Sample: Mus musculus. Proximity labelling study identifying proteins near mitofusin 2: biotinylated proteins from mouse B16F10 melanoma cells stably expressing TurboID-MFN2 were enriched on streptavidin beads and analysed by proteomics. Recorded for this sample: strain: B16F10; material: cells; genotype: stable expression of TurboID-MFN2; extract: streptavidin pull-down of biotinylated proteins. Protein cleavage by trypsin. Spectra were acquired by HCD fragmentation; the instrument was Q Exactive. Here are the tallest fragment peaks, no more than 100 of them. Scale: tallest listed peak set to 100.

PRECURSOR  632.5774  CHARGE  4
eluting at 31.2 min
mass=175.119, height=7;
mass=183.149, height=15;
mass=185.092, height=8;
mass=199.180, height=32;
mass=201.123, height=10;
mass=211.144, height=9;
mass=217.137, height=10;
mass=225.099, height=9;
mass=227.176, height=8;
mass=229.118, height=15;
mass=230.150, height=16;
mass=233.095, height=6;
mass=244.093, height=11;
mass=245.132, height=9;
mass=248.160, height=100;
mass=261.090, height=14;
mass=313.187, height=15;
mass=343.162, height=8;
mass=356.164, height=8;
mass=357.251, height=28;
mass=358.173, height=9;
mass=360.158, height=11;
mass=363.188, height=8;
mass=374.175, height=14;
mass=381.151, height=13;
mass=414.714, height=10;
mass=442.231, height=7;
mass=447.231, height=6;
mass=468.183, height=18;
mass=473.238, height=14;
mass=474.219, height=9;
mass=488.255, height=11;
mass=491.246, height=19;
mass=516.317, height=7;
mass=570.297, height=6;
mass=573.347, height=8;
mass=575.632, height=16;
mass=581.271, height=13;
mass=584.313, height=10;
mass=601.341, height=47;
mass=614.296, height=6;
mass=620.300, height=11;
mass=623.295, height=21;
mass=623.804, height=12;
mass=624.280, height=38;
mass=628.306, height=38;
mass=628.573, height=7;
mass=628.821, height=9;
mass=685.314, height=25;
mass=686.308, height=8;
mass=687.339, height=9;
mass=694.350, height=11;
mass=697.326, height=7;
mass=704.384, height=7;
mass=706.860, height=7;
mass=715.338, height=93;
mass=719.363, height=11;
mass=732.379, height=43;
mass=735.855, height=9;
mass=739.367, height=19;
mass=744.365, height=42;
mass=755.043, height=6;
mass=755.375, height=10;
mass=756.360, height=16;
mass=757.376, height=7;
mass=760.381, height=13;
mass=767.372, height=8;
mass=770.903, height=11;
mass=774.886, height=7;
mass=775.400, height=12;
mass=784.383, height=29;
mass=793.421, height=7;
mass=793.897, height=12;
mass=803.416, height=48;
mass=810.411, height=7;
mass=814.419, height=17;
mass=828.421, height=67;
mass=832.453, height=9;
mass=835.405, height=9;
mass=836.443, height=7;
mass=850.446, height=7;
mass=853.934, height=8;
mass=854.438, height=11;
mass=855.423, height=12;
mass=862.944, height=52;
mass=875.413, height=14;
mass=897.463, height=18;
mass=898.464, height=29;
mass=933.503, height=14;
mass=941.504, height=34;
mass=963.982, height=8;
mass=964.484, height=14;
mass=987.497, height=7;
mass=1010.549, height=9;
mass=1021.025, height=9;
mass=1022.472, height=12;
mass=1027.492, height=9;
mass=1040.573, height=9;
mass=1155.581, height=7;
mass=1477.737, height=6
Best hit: KVEMLMAPSKEQDVLLSHQDTK
Estimated confidence: confident, 99%
Modified residues: none
Elemental formula: C108H183N29O36S2
Matched intensity: 69%
Source protein: Kinectin (Ktn1, Q61595)
Residues: 182-203
Neutral mass: 2526.280 Da
Assigned peaks: {"internal PS": 185.092, "internal LL-CO": 199.180, "internal LS": 201.123, "b_2-NH3": 211.144, "internal ML-CO": 217.137, "internal SH": 225.099, "internal LL": 227.176, "internal VE": 229.118, "y_2-H2O": 230.150, "internal EM-CO": 233.095, "internal QD": 244.093, "internal ML": 245.132, "y_2": 248.160, "internal EM": 261.090, "internal PSK": 313.187, "internal QDV": 343.162, "internal EML-H2O": 356.164, "y_6²⁺": 358.173, "internal VEM": 360.158, "y_3": 363.188, "internal EML": 374.175, "internal HQD": 381.151, "y_7²⁺": 414.714, "internal PSKE": 442.231, "internal SHQD": 468.183, "y_4-H2O": 473.238, "y_4-NH3": 474.219, "b_4": 488.255, "y_4": 491.246, "a_5": 573.347, "y_15³⁺": 575.632, "b_5-NH3": 584.313, "b_5": 601.341, "y_5": 628.306, "internal PSKEQD": 685.314, "y_6-H2O": 697.326, "a_6": 704.384, "y_12²⁺": 706.860, "y_6": 715.338, "b_6": 732.379, "b_13-NH3²⁺": 735.855, "b_13²⁺": 744.365, "y_13²⁺": 770.903, "b_14²⁺": 793.897, "b_7": 803.416, "y_7-H2O": 810.411, "y_14²⁺": 814.419, "y_7": 828.421, "b_15²⁺": 850.446, "y_15-H2O²⁺": 853.934, "y_15-NH3²⁺": 854.438, "y_15²⁺": 862.944, "y_16²⁺": 898.464, "y_8": 941.504, "y_17²⁺": 963.982, "y_17²⁺ isotope": 964.484, "b_9": 987.497, "y_9": 1040.573}